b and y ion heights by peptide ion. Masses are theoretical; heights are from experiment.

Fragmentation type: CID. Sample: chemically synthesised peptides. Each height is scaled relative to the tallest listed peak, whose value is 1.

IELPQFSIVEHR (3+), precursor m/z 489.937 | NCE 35
156.593(0.006) <y2^2+>
175.119(0.011) <y1>
243.134(0.630) <b2>
270.648(0.023) <y4^2+>
312.178(0.042) <y2>
327.190(0.015) <y5^2+>
356.218(0.140) <b3>
370.706(0.022) <y6^2+>
441.220(0.061) <y3>
444.240(0.024) <y7^2+>
453.271(0.007) <b4>
508.270(0.028) <y8^2+>
540.289(0.104) <y4>
556.796(1.000) <y9^2+>
581.329(0.026) <b5>
647.346(0.009) <b11^2+>
653.373(0.031) <y5>
677.859(0.673) <y11^2+>
728.398(0.017) <b6>
740.405(0.035) <y6>
815.430(0.018) <b7>
887.473(0.026) <y7>
928.514(0.013) <b8>
1015.532(0.004) <y8>
1027.582(0.001) <b9>
1112.585(0.001) <y9>
1156.625(0.001) <b10>

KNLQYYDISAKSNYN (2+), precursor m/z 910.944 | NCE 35
296.124(0.057) <y2>
356.229(0.091) <b3>
392.185(0.013) <y7^2+>
410.167(0.019) <y3>
463.224(0.030) <b7^2+>
484.288(0.079) <b4>
497.199(0.088) <y4>
506.241(0.008) <y9^2+>
563.282(0.011) <b9^2+>
598.801(0.015) <b10^2+>
625.294(0.302) <y5>
647.351(0.229) <b5>
669.304(0.013) <y11^2+>
696.331(0.249) <y6>
706.364(0.102) <b12^2+>
733.333(0.022) <y12^2+>
763.386(0.341) <b13^2+>
783.363(0.714) <y7>
789.875(0.014) <y13^2+>
810.414(0.376) <b6>
844.918(0.873) <b14^2+>
846.897(0.077) <y14^2+>
896.447(0.438) <y8>
925.441(0.722) <b7>
1011.474(0.391) <y9>
1038.526(1.000) <b8>
1125.557(0.349) <b9>
1174.537(0.466) <y10>
1196.595(0.602) <b10>
1324.690(0.502) <b11>
1337.601(0.391) <y11>
1411.722(0.068) <b12>
1465.659(0.081) <y12>
1525.765(0.034) <b13>
1578.743(0.126) <y13>
1688.828(0.003) <b14>
1692.786(0.109) <y14>

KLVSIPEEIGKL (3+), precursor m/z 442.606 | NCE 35
132.102(0.020) <y1>
159.113(0.001) <y3^2+>
171.131(0.001) <b3^2+>
215.655(0.014) <y4^2+>
242.186(0.009) <b2>
260.197(0.006) <y2>
271.189(0.014) <b5^2+>
280.176(0.023) <y5^2+>
317.218(0.152) <y3>
319.715(0.041) <b6^2+>
341.255(0.041) <b3>
384.237(0.227) <b7^2+>
393.224(1.000) <y7^2+>
428.287(0.062) <b4>
430.302(0.135) <y4>
448.758(0.020) <b8^2+>
449.766(0.009) <y8^2+>
493.282(0.019) <y9^2+>
505.300(0.128) <b9^2+>
533.811(0.008) <b10^2+>
541.371(0.600) <b5>
559.345(0.112) <y5>
597.858(0.166) <b11^2+>
599.358(0.017) <y11^2+>
638.424(0.004) <b6>
688.388(0.035) <y6>
767.466(0.048) <b7>
785.440(0.049) <y7>
896.509(0.050) <b8>
898.524(0.001) <y8>
985.556(0.001) <y9>
1009.593(0.005) <b9>
1066.614(0.005) <b10>

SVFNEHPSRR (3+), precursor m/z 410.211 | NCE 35
166.114(0.001) <y2^2+>
175.119(0.020) <y1>
187.108(0.103) <b2>
209.630(0.002) <y3^2+>
258.156(0.015) <y4^2+>
326.686(0.326) <y5^2+>
331.220(0.008) <y2>
334.176(0.008) <b3>
391.207(0.092) <y6^2+>
406.190(0.003) <b7^2+>
418.252(0.002) <y3>
448.219(0.054) <b4>
448.228(0.054) <y7^2+>
515.305(0.006) <y4>
521.763(1.000) <y8^2+>
527.757(0.004) <b9^2+>
571.297(0.010) <y9^2+>
577.262(0.030) <b5>
652.364(0.004) <y5>
714.321(0.003) <b6>

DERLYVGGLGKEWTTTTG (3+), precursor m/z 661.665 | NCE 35
201.093(0.008) <b3^2+>
245.077(0.021) <b2>
278.135(0.059) <y3>
339.166(0.011) <b5^2+>
379.182(0.053) <y4>
401.178(0.023) <b3>
417.211(0.041) <b7^2+>
462.227(0.041) <y8^2+>
480.230(0.268) <y5>
490.738(0.027) <y9^2+>
502.264(0.146) <b9^2+>
514.262(0.038) <b4>
530.775(0.079) <b10^2+>
547.280(0.062) <y10^2+>
594.822(0.087) <b11^2+>
604.301(0.136) <y12^2+>
653.836(0.056) <y13^2+>
666.309(0.005) <y6>
677.325(0.015) <b5>
735.367(0.010) <y14^2+>
752.383(0.528) <b13^2+>
776.394(0.060) <b6>
791.909(0.124) <y15^2+>
795.352(0.035) <y7>
802.907(0.545) <b14^2+>
833.415(0.049) <b7>
853.431(0.409) <b15^2+>
869.960(0.048) <y16^2+>
890.437(0.080) <b8>
903.955(1.000) <b16^2+>
923.447(0.022) <y8>
954.479(0.024) <b17^2+>
980.468(0.069) <y9>
1003.521(0.049) <b9>
1060.542(0.017) <b10>
1093.552(0.039) <y10>
1150.574(0.041) <y11>
1207.595(0.008) <y12>

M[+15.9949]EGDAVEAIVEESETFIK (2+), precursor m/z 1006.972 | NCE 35
334.107(0.017) <b3>
407.265(0.060) <y3>
449.134(0.099) <b4>
508.313(0.103) <y4>
520.171(0.090) <b5>
541.274(0.010) <y9^2+>
619.239(0.160) <b6>
633.335(0.019) <y11^2+>
637.356(0.101) <y5>
724.388(0.244) <y6>
747.390(0.014) <y13^2+>
748.282(0.165) <b7>
819.319(0.153) <b8>
840.422(0.016) <y15^2+>
853.430(0.267) <y7>
932.403(0.475) <b9>
933.454(0.181) <y17^2+>
982.473(0.673) <y8>
1031.471(0.181) <b10>
1081.541(1.000) <y9>
1160.514(0.112) <b11>
1194.625(0.419) <y10>
1265.662(0.445) <y11>
1289.557(0.100) <b12>
1376.589(0.088) <b13>
1394.705(0.717) <y12>
1493.773(0.218) <y13>
1505.631(0.025) <b14>
1564.810(0.099) <y14>
1606.679(0.045) <b15>
1679.837(0.034) <y15>
1736.859(0.071) <y16>
1753.747(0.022) <b16>
1865.901(0.003) <y17>
1866.831(0.041) <b17>

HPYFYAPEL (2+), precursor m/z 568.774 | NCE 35
235.119(0.034) <b2>
261.145(0.012) <y2>
358.197(0.811) <y3>
390.179(0.008) <b6^2+>
398.182(0.003) <b3>
429.234(0.085) <y4>
438.706(0.101) <b7^2+>
503.227(0.239) <b8^2+>
545.251(0.048) <b4>
592.298(0.011) <y5>
708.314(0.092) <b5>
739.366(0.005) <y6>
779.351(1.000) <b6>
876.404(0.023) <b7>
902.429(0.010) <y7>
999.482(0.001) <y8>
1005.446(0.277) <b8>